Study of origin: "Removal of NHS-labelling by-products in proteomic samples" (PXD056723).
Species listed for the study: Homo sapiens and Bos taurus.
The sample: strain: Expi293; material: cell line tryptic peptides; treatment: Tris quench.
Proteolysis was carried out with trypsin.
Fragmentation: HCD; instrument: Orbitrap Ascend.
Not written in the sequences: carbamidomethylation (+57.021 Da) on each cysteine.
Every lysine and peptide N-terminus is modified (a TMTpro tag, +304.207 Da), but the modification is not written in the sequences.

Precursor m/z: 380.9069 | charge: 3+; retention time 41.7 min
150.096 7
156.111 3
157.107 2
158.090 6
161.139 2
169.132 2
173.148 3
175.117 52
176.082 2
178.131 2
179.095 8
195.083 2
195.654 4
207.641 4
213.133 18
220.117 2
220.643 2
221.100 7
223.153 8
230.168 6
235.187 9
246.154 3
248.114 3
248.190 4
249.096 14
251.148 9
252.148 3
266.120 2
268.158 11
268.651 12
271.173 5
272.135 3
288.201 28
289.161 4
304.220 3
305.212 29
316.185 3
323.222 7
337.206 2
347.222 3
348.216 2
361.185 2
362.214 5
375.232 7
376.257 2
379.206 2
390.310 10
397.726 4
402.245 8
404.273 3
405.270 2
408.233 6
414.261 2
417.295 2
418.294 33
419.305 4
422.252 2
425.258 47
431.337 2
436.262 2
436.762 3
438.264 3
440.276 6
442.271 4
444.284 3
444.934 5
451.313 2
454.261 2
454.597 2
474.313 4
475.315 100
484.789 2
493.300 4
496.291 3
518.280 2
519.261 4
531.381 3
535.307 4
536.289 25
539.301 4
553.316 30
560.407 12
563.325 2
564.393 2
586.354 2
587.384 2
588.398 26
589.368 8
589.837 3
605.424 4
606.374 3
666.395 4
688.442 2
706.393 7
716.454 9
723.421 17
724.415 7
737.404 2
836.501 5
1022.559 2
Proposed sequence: LGLQHLR
Confidence: 99%
Modified residues: only the fixed ones; Calculated monoisotopic mass: 1139.7100 Da; Precursor error: -9.7 ppm; Explained intensity: 65%; Protein: ADP-ribosylation factor 5 (ARF5, P84085); Location: 143-149; Organism: Homo sapiens; Order not shown by the fragments: none
Fragment annotation: {"y1-H2O": 157.107, "y1-NH3": 158.090, "y1": 175.117, "y3++": 213.133, "int(HL-CO)": 223.153, "int(HL)": 251.148, "int(QH)": 266.120, "y4-NH3++": 268.651, "y2-NH3": 271.173, "y2": 288.201, "tag ion": 305.212, "y6++": 362.214, "precursor-NH3+++": 375.232, "int(LQH)": 379.206, "y3-NH3": 408.233, "b1": 418.294, "y3": 425.258, "b2": 475.315, "y4-H2O": 535.307, "y4-NH3": 536.289, "y4": 553.316, "a3": 560.407, "b3": 588.398, "y5": 666.395, "y6-NH3": 706.393, "b4": 716.454, "y6": 723.421}